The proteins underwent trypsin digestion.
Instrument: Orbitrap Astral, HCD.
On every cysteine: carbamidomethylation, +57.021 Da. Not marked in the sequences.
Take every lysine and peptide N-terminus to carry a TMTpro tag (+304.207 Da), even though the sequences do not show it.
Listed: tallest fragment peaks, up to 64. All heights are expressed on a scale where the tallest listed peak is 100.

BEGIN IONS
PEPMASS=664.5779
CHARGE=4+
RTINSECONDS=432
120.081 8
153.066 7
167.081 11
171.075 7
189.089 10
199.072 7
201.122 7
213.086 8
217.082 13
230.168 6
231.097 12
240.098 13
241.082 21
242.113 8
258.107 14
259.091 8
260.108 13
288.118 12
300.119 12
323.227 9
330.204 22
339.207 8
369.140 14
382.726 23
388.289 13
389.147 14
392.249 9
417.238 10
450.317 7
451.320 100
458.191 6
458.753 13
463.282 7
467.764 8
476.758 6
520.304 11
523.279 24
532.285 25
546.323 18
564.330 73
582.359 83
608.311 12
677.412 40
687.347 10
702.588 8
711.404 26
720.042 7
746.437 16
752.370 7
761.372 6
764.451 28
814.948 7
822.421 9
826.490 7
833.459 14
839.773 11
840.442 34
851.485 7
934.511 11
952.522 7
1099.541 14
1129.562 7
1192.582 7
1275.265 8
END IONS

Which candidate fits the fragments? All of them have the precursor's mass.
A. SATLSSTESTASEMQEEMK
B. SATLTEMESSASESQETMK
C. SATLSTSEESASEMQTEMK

A

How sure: 99%
Ion assignments:
451.320	y1
582.359	y2
564.330	b3
677.412	b4
840.442	y4
764.451	b5
711.404	y3
241.082	int. EE-18
546.323	b3-18
746.437	b5-18
389.147	int. EMQ
833.459	b6-18
258.107	int. QE
1099.541	y6
260.108	int. MQ
217.082	int. ES
240.098	int. QE-18
288.118	int. ASE
231.097	int. TE
934.511	b7-18
392.249	b1
822.421	y4-18
213.086	int. TE-18
259.091	int. EE
952.522	b7
199.072	int. ES-18
851.485	b6
463.282	b2
201.122	int. LS